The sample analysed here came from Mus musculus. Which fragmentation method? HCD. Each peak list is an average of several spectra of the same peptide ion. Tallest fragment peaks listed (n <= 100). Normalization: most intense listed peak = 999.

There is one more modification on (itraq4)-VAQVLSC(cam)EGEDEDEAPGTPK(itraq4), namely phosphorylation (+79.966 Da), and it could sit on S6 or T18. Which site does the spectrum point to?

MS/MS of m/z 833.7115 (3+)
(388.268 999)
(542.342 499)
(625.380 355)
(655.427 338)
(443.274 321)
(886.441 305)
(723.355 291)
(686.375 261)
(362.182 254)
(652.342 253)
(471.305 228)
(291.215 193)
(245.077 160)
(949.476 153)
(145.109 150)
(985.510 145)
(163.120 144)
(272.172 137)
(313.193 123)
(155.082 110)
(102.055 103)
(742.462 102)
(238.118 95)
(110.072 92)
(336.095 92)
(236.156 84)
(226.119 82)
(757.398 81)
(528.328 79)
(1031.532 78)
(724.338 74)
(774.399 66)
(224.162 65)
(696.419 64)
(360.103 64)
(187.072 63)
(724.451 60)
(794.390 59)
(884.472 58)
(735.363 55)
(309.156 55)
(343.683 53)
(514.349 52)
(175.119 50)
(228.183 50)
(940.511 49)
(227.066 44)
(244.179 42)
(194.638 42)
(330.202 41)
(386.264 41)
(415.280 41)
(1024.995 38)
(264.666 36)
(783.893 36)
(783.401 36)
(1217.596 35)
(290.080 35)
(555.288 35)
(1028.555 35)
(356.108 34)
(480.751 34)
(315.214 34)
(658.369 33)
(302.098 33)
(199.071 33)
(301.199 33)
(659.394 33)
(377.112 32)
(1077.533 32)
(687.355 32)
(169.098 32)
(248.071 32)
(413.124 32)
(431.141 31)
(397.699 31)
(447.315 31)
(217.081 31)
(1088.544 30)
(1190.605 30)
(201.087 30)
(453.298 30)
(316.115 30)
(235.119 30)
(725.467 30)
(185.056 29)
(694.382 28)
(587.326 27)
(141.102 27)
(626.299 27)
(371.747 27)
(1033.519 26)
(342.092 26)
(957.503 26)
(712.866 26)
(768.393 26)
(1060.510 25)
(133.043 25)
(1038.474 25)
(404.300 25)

Answer: T18 ((itraq4)-VAQVLSC(cam)EGEDEDEAPGT(ph)PK(itraq4)). Looking at y5++ at 362.182, y5 at 723.355 and b6 at 742.462, the match is with T18, not with S6.

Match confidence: confident, 99%
Identified fragments: y2 at 388.27, b4 at 542.34, y5-H3PO4 at 625.38, b5 at 655.43, b3 at 443.27, y5 at 723.36, y5++ at 362.18, y3-H3PO4 at 471.31, y1 at 291.22, ED internal at 245.08, intact tag at 145.11, y5-H3PO4++ at 313.19, PG internal at 155.08, immonium E at 102.06, b6 at 742.46, PGT(ph) internal at 336.10, y3-H3PO4++ at 236.16, APG internal at 226.12, y4-H3PO4 at 528.33, b8 at 1031.53, y6-H3PO4 at 696.42, DED internal at 360.10, EG internal at 187.07, b6-H2O at 724.45, y6 at 794.39, b7-H2O at 884.47, a4 at 514.35, ED-H2O internal at 227.07, b1 at 244.18, y2++ at 194.64, a3 at 415.28, y4-H3PO4++ at 264.67, b10 at 1217.60, C(cam)E internal at 290.08, b2 at 315.21, GED internal at 302.10, SC(cam)E internal at 377.11, AP internal at 169.10, SC(cam) internal at 248.07, EGED internal at 431.14, y6++ at 397.70, ED-CO internal at 217.08, b9 at 1088.54, EA internal at 201.09, EGE internal at 316.12, b6-H2O M+1 at 725.47, AP-CO internal at 141.10, y4 at 626.30, DED-H2O internal at 342.09, immonium C(cam) at 133.04